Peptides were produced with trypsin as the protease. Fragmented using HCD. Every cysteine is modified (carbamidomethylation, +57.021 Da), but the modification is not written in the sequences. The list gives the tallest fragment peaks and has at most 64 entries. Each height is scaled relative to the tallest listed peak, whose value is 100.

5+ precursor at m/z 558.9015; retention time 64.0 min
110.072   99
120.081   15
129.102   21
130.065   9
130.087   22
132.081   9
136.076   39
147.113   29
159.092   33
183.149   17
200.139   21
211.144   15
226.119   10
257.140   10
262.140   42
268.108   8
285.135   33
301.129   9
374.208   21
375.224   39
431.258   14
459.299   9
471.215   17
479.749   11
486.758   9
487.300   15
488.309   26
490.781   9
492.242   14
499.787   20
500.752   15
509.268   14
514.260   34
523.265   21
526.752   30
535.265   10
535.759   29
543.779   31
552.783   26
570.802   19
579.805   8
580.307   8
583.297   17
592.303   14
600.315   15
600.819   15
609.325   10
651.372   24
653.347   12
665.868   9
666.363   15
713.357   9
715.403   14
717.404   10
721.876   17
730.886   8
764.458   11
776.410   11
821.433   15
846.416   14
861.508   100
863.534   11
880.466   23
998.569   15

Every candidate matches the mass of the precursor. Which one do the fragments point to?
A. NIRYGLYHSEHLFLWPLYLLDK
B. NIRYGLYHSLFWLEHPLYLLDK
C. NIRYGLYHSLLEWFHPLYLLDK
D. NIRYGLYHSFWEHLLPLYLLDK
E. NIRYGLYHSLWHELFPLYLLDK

C (NIRYGLYHSLLEWFHPLYLLDK).

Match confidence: 0.99
Fragment assignments: Imm-H (110.07), Imm-F (120.08), y1-18 (129.10), y1-17 (130.09), Imm-Y (136.08), y1 (147.11), Imm-W (159.09), PL-28 internal (183.15), a2 (200.14), PL internal (211.14), FH-28 internal (257.14), y2 (262.14), FH internal (285.14), YH internal (301.13), PLY internal (374.21), y3 (375.22), y7^2 (431.26), WFH internal (471.22), y4 (488.31), y8-18^2 (490.78), y8^2 (499.79), b8-17^2 (500.75), b8^2 (509.27), b9-18^2 (543.78), b9^2 (552.78), b10-18^2 (600.32), b10-18^2+i (600.82), b10^2 (609.33), y5 (651.37), b11^2 (665.87), y10^2 (666.36), PLYLLD internal (715.40), b6 (717.40), b12-17^2 (721.88), y11^2 (730.89), y6 (764.46), y7 (861.51), b7 (880.47), y8 (998.57)